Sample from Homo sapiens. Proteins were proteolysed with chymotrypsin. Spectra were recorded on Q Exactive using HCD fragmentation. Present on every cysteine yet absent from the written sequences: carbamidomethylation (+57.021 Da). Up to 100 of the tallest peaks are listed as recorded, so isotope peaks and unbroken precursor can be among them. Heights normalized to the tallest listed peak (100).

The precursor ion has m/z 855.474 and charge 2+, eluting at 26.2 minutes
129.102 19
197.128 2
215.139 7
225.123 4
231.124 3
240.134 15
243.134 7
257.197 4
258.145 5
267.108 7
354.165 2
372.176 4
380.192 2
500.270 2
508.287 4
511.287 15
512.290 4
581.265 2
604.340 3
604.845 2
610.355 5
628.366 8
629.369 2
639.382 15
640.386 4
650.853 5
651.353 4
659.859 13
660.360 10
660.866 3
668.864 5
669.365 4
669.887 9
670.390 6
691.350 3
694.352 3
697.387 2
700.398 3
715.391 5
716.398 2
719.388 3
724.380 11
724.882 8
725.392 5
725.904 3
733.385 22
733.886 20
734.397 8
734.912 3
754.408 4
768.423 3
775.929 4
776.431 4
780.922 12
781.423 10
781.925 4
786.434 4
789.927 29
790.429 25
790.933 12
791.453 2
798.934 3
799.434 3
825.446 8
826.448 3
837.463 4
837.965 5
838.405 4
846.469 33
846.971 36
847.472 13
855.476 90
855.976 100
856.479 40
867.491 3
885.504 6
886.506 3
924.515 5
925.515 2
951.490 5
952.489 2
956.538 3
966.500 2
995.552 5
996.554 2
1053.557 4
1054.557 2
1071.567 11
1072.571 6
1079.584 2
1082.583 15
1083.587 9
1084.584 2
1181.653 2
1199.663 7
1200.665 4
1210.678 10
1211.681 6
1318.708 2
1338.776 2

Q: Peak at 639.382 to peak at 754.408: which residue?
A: The step is 115.026; aspartate (D) has residue mass 115.027 and matches it.

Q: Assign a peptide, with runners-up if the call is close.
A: ELEKKSAVADKHELL
Estimated confidence: 0.99
Alternative assignments: nothing close

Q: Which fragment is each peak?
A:
215.139  a2+
225.123  b2-H2O+
240.134  internal EK-H2O
243.134  b2+
257.197  internal KK
258.145  internal EK
267.108  internal HE
354.165  b3-H2O+
372.176  b3+
380.192  internal HEL
500.270  b4+
508.287  internal KHEL
511.287  y4+
512.290  y4+ isotope
610.355  b5-H2O+
628.366  b5+
629.369  b5+ isotope
639.382  y5+
640.386  y5+ isotope
659.859  b12-H2O++
660.360  b12-H2O++ isotope
660.866  b12-H2O++ 2nd isotope
668.864  b12++
669.365  b12++ isotope
669.887  y12++
670.390  y12++ isotope
697.387  b6-H2O+
715.391  b6+
716.398  b6+ isotope
724.380  b13-H2O++
724.882  b13-H2O++ isotope
725.904  y13-NH3++
733.385  b13++
733.886  b13++ isotope
754.408  y6+
768.423  b7-H2O+
780.922  b14-H2O++
781.423  b14-H2O++ isotope
781.925  b14-H2O++ 2nd isotope
786.434  b7+
789.927  b14++
790.429  b14++ isotope
790.933  b14++ 2nd isotope
825.446  y7+
826.448  y7+ isotope
846.469  parent-H2O++
846.971  parent-H2O++ isotope
847.472  parent-H2O++ 2nd isotope
855.476  parent++
855.976  parent++ isotope
856.479  parent++ 2nd isotope
867.491  b8-H2O+
885.504  b8+
886.506  b8+ isotope
924.515  y8+
925.515  y8+ isotope
956.538  b9+
995.552  y9+
996.554  y9+ isotope
1053.557  b10-H2O+
1054.557  b10-H2O+ isotope
1071.567  b10+
1072.571  b10+ isotope
1082.583  y10+
1083.587  y10+ isotope
1084.584  y10+ 2nd isotope
1181.653  b11-H2O+
1199.663  b11+
1200.665  b11+ isotope
1210.678  y11+
1211.681  y11+ isotope
1318.708  b12-H2O+
1338.776  y12+

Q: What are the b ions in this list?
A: b2, b3, b4, b5, b6, b7, b8, b9, b10, b11, b12, b13 and b14.

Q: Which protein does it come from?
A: Eukaryotic translation initiation factor 3 subunit H (EIF3H, O15372), residues 217 to 231.

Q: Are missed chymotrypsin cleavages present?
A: Missed sites: 2, after L2 and L14.